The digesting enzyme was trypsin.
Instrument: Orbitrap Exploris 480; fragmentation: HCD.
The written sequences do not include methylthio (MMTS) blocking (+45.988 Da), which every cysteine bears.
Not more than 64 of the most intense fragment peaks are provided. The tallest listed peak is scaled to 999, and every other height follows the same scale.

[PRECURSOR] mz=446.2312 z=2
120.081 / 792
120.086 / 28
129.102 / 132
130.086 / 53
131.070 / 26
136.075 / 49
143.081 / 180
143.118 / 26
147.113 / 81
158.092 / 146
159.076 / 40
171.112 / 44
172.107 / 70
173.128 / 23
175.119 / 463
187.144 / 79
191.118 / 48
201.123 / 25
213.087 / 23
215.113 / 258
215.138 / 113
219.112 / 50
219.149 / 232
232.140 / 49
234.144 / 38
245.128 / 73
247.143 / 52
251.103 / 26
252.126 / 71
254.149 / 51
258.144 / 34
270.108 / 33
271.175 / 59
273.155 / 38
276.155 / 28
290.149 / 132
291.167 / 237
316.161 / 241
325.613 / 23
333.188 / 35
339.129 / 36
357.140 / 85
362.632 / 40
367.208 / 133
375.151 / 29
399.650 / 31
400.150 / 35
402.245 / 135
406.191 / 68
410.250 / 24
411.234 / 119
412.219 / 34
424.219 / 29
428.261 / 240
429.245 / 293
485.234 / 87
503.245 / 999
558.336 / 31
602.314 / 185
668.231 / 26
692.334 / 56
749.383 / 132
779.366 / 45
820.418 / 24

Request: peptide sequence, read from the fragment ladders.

The neutral mass calculated from the precursor m/z 446.2312 and charge 2+ is 890.448 Da.

Starting from water plus a proton (19.018), the y series reads from the C-terminus:
y1 147.113: +128.095 = K
y2 234.144: +87.031 = S
y3 291.167: +57.023 = G
y4 406.191: +115.024 = D
y5 503.245: +97.054 = P
y6 602.314: +99.069 = V
y7 749.383: +147.069 = F
y8 820.418: +71.035 = A
Remaining mass between the last y ion and MH+: 71.04 = A

b-ion ladder, read starting at the N-terminus, from a single proton (1.007):
b2 143.081: +142.074 = a mass that would fit A + A
b3 290.149: +147.068 = F

Match: AAFVPDGSK, calculated mass 890.450 Da.

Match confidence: almost certain
Peaks accounted for:
* 503.245 = y5
* 120.081 = immonium F
* 291.167 = y3
* 219.149 = int. FV-CO
* 602.314 = y6
* 143.081 = b2
* 749.383 = y7
* 129.102 = y1-H2O
* 290.149 = b3
* 485.234 = y5-H2O
* 357.140 = int. PDGS
* 147.113 = y1
* 252.126 = y5(2+)
* 406.191 = y4
* 130.086 = y1-NH3
* 247.143 = int. FV
* 219.112 = int. AF
* 191.118 = int. AF-CO
* 234.144 = y2
* 273.155 = y3-H2O
* 270.108 = int. PDG
* 820.418 = y8
* 213.087 = int. PD